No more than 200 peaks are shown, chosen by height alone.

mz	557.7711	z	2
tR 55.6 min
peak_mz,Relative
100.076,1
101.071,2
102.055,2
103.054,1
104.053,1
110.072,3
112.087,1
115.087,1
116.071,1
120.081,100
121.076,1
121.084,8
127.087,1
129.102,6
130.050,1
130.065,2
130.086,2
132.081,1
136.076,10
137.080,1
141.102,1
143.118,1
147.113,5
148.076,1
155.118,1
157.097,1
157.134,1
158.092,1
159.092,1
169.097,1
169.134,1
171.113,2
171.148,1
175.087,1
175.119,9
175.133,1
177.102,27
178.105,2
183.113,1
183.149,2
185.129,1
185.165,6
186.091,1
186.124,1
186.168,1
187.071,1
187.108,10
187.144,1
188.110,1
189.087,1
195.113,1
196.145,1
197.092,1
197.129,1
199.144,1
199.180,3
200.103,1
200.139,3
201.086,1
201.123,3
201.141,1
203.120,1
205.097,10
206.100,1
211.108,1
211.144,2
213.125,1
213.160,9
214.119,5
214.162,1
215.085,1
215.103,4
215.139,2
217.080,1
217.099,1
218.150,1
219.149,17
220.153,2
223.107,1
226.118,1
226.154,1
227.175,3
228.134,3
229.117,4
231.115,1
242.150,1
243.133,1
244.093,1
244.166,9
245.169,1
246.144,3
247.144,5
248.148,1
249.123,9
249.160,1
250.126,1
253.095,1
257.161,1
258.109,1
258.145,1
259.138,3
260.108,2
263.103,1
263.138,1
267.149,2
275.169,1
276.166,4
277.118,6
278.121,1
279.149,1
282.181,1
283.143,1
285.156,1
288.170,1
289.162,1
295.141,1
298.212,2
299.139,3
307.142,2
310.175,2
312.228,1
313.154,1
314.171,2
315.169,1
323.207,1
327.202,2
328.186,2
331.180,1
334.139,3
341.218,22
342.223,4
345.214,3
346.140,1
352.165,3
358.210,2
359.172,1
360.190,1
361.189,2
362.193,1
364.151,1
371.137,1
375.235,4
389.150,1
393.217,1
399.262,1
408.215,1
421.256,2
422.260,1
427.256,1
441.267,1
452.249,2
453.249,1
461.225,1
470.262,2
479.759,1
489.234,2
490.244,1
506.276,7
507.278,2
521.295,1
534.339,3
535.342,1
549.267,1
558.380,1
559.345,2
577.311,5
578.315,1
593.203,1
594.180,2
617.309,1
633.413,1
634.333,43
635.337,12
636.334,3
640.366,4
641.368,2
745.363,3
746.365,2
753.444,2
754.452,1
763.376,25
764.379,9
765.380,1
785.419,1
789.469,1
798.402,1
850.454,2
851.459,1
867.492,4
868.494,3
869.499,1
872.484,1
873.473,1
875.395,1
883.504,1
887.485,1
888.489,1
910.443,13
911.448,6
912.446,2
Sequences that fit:
  GFFEGAMVTR [99%]
Elemental formula: C50H75N13O14S
Monoisotopic mass: 1113.5277 Da
Precursor error: -0.1 ppm
Matched intensity: 56%
Bond coverage: 8 of 9
Organism: Drosophila melanogaster
Order not fixed by the main ion series: G1-F2
Identified fragments: 102.055 -> imm. E | 104.053 -> imm. M | 112.087 -> imm. R-NH3 | 120.081 -> imm. F | 121.084 -> imm. F M+1 | 158.092 -> y1-NH3 | 175.119 -> y1 | 177.102 -> a2 | 178.105 -> a2 M+1 | 183.113 -> internal-VT-H2O | 187.071 -> internal-EG | 201.123 -> internal-VT | 203.120 -> internal-MV-CO | 205.097 -> b2 | 206.100 -> b2 M+1 | 231.115 -> internal-MV | 249.123 -> internal-FE-CO | 250.126 -> internal-FE-CO M+1 | 258.109 -> internal-EGA | 259.138 -> y2-NH3 | 260.108 -> internal-GAM | 276.166 -> y2 | 277.118 -> internal-FE | 278.121 -> internal-FE M+1 | 289.162 -> y5++ | 334.139 -> internal-FEG | 352.165 -> b3 | 358.210 -> y3-NH3 | 359.172 -> internal-GAMV | 375.235 -> y3 | 389.150 -> internal-EGAM | 506.276 -> y4 | 507.278 -> y4 M+1 | 577.311 -> y5 | 578.315 -> y5 M+1 | 617.309 -> y6-NH3 | 634.333 -> y6 | 635.337 -> y6 M+1 | 636.334 -> y6 M+2 | 745.363 -> y7-H2O | 746.365 -> y7-H2O M+1 | 763.376 -> y7 | 764.379 -> y7 M+1 | 765.380 -> y7 M+2 | 910.443 -> y8 | 911.448 -> y8 M+1 | 912.446 -> y8 M+2

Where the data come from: The sample is from Drosophila melanogaster. Proteins were proteolysed with trypsin. How were the spectra acquired? On Q Exactive, using HCD.